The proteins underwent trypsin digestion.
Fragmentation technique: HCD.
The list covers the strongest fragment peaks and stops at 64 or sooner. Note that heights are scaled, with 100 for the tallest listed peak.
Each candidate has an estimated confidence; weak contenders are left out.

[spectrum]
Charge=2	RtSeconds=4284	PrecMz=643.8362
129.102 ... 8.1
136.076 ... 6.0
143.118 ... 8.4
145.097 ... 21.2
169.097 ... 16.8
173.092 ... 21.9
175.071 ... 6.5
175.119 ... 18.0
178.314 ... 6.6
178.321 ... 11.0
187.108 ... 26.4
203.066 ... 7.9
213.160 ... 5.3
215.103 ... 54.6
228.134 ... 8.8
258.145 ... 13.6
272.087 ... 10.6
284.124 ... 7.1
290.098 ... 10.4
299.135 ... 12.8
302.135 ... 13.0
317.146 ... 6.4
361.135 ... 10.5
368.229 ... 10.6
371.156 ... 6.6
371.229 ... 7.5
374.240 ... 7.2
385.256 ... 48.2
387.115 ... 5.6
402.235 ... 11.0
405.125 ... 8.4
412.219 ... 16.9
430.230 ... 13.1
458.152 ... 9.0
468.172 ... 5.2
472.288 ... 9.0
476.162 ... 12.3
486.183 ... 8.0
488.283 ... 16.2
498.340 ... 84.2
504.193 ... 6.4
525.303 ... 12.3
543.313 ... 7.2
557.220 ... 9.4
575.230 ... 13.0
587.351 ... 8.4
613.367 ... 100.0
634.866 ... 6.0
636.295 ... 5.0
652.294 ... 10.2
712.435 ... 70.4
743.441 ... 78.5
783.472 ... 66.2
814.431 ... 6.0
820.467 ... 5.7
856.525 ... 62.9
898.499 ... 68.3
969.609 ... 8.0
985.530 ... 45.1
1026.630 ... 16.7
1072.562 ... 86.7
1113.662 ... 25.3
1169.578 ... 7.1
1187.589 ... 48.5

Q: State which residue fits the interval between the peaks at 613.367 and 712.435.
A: Subtraction gives 99.068, which matches the residue mass of valine (V) (99.068).

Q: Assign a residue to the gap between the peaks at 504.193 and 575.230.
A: Between the peaks lies a gap of 71.037, matching alanine (A), for which the residue mass is 71.037.

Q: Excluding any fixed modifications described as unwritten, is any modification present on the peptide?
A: No.

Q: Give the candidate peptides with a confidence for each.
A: VDSSDAVDLPIR
Estimated probability: 99%

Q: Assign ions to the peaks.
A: y1 175.119 | y3 385.256 | y4 498.340 | y5 613.367 | y6 712.435 | y7 783.472 | y8 898.499 | y9 985.530 | y10 1072.562 | y11 1187.589 | b2 215.103 | b3 302.135 | b5 504.193 | b6 575.230 | y3-NH3 368.229 | y11-H2O 1169.578 | b3-H2O 284.124 | b4-H2O 371.156 | b5-H2O 486.183 | b6-H2O 557.220 | a2 187.108 | internal-SS 175.071 | internal-DS 203.066 | internal-DSS-H2O 272.087 | internal-DSS 290.098 | internal-SSDA 361.135 | internal-DSSD 405.125

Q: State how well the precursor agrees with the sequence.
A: theoretical_mz=643.8330; error=+5.0 ppm.

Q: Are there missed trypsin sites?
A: No.